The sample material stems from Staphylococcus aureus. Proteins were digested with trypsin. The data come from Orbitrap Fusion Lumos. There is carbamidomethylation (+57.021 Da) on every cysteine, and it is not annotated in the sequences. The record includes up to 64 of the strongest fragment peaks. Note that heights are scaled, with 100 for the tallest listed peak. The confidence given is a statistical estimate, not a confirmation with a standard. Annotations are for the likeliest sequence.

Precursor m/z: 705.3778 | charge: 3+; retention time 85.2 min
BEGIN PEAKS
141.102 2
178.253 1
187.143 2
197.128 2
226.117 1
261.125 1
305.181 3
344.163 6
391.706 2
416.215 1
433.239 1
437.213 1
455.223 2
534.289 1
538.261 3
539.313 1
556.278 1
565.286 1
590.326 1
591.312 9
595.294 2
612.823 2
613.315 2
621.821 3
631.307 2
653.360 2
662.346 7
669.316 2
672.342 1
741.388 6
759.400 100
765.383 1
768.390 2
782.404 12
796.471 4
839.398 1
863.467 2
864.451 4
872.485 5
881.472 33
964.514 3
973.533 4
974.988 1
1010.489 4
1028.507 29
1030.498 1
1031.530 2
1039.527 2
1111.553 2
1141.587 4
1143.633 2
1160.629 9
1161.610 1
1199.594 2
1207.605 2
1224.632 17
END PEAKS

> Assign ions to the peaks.
226.117 = internal-PAG, 261.125 = internal-M[Oxidation]L, 305.181 = y3, 416.215 = y4-NH3, 433.239 = y4, 455.223 = internal-PAGTQ, 534.289 = y5, 539.313 = b5, 591.312 = y6, 653.360 = b6, 662.346 = y7, 669.316 = internal-PTLNNE, 741.388 = y8-H2O, 759.400 = y8, 765.383 = b7-NH3, 782.404 = b7, 863.467 = b8-H2O, 864.451 = b8-NH3, 872.485 = y9, 881.472 = b8, 964.514 = b9-CH4SO, 973.533 = y10, 1010.489 = b9-H2O, 1028.507 = b9, 1141.587 = b10, 1224.632 = b11-H2O

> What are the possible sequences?
* IPTLNNEVM[Oxidation]LTIPAGTQTGK	very high

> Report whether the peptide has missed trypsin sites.
There are none.

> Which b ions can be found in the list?
b5, b6, b7, b8, b9 and b10.

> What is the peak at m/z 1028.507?
The peak at m/z 1028.507 belongs to b9, i.e. the first 9 residues (IPTLNNEVM), charge 1+.